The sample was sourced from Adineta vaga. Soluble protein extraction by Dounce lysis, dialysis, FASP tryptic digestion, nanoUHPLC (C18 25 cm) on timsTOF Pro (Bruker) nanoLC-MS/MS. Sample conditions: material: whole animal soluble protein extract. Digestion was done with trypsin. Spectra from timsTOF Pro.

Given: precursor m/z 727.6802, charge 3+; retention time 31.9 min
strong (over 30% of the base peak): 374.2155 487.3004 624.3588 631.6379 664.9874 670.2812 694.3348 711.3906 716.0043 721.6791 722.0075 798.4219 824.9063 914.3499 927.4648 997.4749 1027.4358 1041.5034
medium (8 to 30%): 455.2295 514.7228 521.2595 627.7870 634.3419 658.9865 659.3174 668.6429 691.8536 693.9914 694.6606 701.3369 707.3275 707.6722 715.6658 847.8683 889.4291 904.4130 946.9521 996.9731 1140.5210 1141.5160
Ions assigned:
y3 +AQR: 374.2155
y4 +I: 487.3004
y5 +H: 624.3588
y6 +S: 711.3906
y7 +S: 798.4219
y8 +E: 927.4648
y9 +N: 1041.5034
y9++: 521.2595
y11++ +LL: 634.3419
y12++ +D: 691.8536
y14++ +HE: 824.9063
y15++ +E: 889.4291
y17++ +TN: 996.9731
y17+++: 664.9874
y18+++ +S: 693.9914
b6: 670.2812
b8 +ED: 914.3499
b9 +L: 1027.4358
b10 +L: 1140.5210
b11++ +N: 627.7870
b15++: 847.8683
b16++ +I: 904.4130
y8-H2O++: 455.2295
parent-H2O+++: 721.6791
parent-NH3+++: 722.0075
y17++ isotope: 997.4749
b10 isotope: 1141.5160
What it could be:
  TSTNEHEDLLNESSHIAQR [near certain]
Elemental formula: C88H141N29O36; Precursor mass error: +4.3 ppm